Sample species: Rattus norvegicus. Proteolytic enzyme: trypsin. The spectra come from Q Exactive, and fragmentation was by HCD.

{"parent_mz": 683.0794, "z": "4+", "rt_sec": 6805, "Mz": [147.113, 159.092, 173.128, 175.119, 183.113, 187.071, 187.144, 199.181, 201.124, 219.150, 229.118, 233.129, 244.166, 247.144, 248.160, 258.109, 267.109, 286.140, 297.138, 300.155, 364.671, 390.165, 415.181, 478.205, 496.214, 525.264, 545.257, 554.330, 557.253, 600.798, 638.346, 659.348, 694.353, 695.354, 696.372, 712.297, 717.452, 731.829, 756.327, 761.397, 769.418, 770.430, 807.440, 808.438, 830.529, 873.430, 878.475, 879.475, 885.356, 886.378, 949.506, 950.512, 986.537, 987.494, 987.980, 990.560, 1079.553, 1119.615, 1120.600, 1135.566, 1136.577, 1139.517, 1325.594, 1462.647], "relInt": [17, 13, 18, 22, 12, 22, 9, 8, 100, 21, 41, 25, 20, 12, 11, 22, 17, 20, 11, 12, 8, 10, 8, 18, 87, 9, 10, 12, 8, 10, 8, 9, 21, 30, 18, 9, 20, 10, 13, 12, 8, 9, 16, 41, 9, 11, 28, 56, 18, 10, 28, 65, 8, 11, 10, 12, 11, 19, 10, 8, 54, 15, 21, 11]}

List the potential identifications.
HETQPYEVALVHWENEELNYTK
Confidence: 0.99

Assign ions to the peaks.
[(147.11, "y(1)"), (248.16, "y(2)"), (525.26, "y(4)"), (638.35, "y(5)"), (1139.52, "y(9)"), (1325.59, "y(10)"), (1462.65, "y(11)"), (731.83, "y(11)++"), (873.43, "y(14)++"), (987.49, "y(16)++"), (267.11, "b(2)"), (496.21, "b(4)"), (297.14, "b(5)++"), (756.33, "b(6)"), (478.21, "b(4)-H2O"), (300.16, "int(EVA)"), (390.17, "int(PYE)"), (159.09, "Imm-W")]

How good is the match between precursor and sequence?
m/z calculated: 683.0765. Resulting error: +4.2 ppm.

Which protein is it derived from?
DUF155 domain-containing protein (Rmnd1, Q1W176), residues 255 to 276.

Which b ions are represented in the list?
b2, b4, b5 and b6.

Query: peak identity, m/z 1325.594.
The peak at m/z 1325.594 belongs to y(10), i.e. the last 10 residues (WENEELNYTK), charge 1+.